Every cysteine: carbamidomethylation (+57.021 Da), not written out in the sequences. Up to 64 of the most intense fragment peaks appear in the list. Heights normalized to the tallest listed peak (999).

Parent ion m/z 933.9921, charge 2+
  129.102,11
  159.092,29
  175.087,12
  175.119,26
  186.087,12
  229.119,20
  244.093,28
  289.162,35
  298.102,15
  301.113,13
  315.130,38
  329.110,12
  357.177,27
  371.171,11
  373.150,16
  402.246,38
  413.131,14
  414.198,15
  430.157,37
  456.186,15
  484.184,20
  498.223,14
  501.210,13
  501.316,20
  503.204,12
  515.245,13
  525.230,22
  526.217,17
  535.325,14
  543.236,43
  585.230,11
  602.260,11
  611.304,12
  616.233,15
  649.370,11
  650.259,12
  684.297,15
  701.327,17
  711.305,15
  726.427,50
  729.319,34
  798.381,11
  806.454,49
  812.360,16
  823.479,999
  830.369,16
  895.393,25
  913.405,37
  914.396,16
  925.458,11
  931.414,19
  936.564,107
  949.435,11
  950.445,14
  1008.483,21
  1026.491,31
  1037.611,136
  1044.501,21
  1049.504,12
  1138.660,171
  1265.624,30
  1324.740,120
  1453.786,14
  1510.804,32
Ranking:
1) LDQGEWTTLPPQVINR [99%]
PTMs: none
Error: +3.3 ppm
Intensity explained: 87%
Bonds covered: 13 of 15
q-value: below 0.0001
Protein's organism: Photorhabdus laumondii
Precursor neutral mass: 1865.970 Da
Residues the ladder does not order: L1-D2, P11-Q12
Peak labels:
  129.102,11 ?
  159.092,29 immonium W
  175.087,12 ?
  175.119,26 y1
  186.087,12 int. QG
  229.119,20 b2
  244.093,28 int. DQ
  289.162,35 y2
  298.102,15 ?
  301.113,13 int. DQG
  315.130,38 int. QGE
  329.110,12 ?
  357.177,27 b3
  371.171,11 ?
  373.150,16 int. GEW
  402.246,38 y3
  413.131,14 ?
  414.198,15 b4
  430.157,37 int. DQGE
  456.186,15 ?
  484.184,20 ?
  498.223,14 ?
  501.210,13 int. QGEW
  501.316,20 y4
  503.204,12 ?
  515.245,13 a5
  525.230,22 b5-H2O
  526.217,17 b5-NH3
  535.325,14 int. PPQVI
  543.236,43 b5
  585.230,11 ?
  602.260,11 ?
  611.304,12 ?
  616.233,15 ?
  649.370,11 int. PPQVIN
  650.259,12 ?
  684.297,15 ?
  701.327,17 a6
  711.305,15 b6-H2O
  726.427,50 y6
  729.319,34 b6
  798.381,11 ?
  806.454,49 y7-NH3
  812.360,16 b7-H2O
  823.479,999 y7
  830.369,16 b7
  895.393,25 ?
  913.405,37 b8-H2O
  914.396,16 b8-NH3
  925.458,11 ?
  931.414,19 b8
  936.564,107 y8
  949.435,11 ?
  950.445,14 ?
  1008.483,21 ?
  1026.491,31 b9-H2O
  1037.611,136 y9
  1044.501,21 b9
  1049.504,12 ?
  1138.660,171 y10
  1265.624,30 ?
  1324.740,120 y11
  1453.786,14 y12
  1510.804,32 y13

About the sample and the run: Source organism: Photorhabdus laumondii. Digestion was done with trypsin. Acquisition instrument: Q Exactive.